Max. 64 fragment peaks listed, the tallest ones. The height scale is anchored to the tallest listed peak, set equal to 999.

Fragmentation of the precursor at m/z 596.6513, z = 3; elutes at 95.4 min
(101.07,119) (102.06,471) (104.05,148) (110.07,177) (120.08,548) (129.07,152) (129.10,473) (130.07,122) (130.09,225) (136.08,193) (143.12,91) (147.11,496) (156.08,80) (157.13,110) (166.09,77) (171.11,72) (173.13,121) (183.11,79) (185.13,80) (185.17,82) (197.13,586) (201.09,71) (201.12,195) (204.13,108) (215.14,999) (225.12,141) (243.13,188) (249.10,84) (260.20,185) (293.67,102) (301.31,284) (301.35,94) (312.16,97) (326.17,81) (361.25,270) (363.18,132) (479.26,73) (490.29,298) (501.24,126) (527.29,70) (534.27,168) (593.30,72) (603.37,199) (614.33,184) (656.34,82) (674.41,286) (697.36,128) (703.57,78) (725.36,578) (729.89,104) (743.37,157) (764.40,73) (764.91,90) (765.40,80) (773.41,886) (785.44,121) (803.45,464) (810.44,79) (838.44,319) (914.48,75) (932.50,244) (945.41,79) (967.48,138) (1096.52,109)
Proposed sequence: EISERQLEEALETLK, almost certain
PTMs: none
Molecular formula: C76H130N20O29
Precursor mass error: +0.5 ppm
Backbone bonds with an ion: 11 of 14
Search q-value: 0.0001
Protein's organism: Mus musculus
Measured neutral mass: 1786.932 Da
Fragment ions:
101.07 Imm-Q
102.06 a1
129.10 y1-H2O
130.09 y1-NH3
147.11 y1
157.13 internal AL-CO
173.13 internal IS-CO
183.11 internal IS-H2O
185.13 internal AL
201.09 internal EA
201.12 internal IS
215.14 a2
225.12 b2-H2O
243.13 b2
260.20 y2
312.16 b3-H2O
361.25 y3
363.18 b6-H2O++
490.29 y4
501.24 internal SERQ
527.29 internal ERQL
593.30 b10++
603.37 y5
674.41 y6
725.36 b6-H2O
729.89 y12++
743.37 b6
764.40 y13-H2O++
773.41 y13++
785.44 y7-H2O
803.45 y7
838.44 b7-H2O
914.48 y8-H2O
932.50 y8
967.48 b8-H2O
1096.52 b9-H2O

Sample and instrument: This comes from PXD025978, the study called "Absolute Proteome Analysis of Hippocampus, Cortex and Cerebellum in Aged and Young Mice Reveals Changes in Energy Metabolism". The sample analysed here came from Mus musculus. Experimental condition: strain: C57BL/10J; extract: SDS lysate, MED FASP LysC and trypsin digest. Peptides were produced with trypsin as the protease. How were the spectra acquired? On Q Exactive HF, using HCD.